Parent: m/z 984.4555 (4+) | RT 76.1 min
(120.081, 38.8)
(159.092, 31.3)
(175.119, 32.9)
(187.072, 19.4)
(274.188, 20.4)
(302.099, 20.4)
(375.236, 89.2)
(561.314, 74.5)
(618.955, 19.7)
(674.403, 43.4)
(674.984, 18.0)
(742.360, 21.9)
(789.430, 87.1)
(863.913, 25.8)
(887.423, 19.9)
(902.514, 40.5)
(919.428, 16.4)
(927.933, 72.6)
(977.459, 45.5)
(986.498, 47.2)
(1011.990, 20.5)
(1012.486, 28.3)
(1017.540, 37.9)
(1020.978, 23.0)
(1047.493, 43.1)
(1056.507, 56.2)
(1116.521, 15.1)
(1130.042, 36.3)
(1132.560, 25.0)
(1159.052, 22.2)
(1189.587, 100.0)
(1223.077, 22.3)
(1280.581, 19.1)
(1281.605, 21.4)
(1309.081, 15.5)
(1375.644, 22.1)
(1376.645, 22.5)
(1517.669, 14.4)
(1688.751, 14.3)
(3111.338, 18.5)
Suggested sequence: NLHTHHFPSPLSN(+0.98)NQEVSAFGEDGEGDDLDLWTVR
Assignment confidence: leaning
Competing matches: NLHTHHFPSPLSNN(+0.98)QEVSAFGEDGEGDDLDLWTVR - doubtful
These differ only in where the modification sits.
Species: Mus musculus; Precursor neutral mass: 3933.793 Da
Peak assignments (best match): y1 +R at 175.119, y2 +V at 274.188, y3 +T at 375.236, y4 +W at 561.314, y5 +L at 674.403, y6 +D at 789.430, y7 +L at 902.514, y8 +D at 1017.540, y9 +D at 1132.560, y10 +G at 1189.587, y12 +GE at 1375.644, b7 at 887.423, b13++ at 742.360, b16++ +NQE at 927.933, b16+++ at 618.955, b17++ +V at 977.459, b18++ +S at 1020.978, b19++ +A at 1056.507, b20++ +F at 1130.042, b22++ +GE at 1223.077, b23++ +D at 1280.581, b24++ +G at 1309.081, b16-NH3++ at 919.428, b18-H2O++ at 1011.990, b18-NH3++ at 1012.486, b19-H2O++ at 1047.493, int GE at 187.072, int GED at 302.099, imm F at 120.081, imm W at 159.092, y12 isotope at 1376.645

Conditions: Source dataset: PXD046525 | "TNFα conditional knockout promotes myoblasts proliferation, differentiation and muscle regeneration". The biological material was derived from Mus musculus. The sample: material: primary myoblasts; genotype: floxed control (Tnf flox); time: 2 days differentiation; extract: nuclear protein fraction. Proteins were proteolysed with trypsin. Which instrument and fragmentation? Orbitrap Exploris 480 and HCD.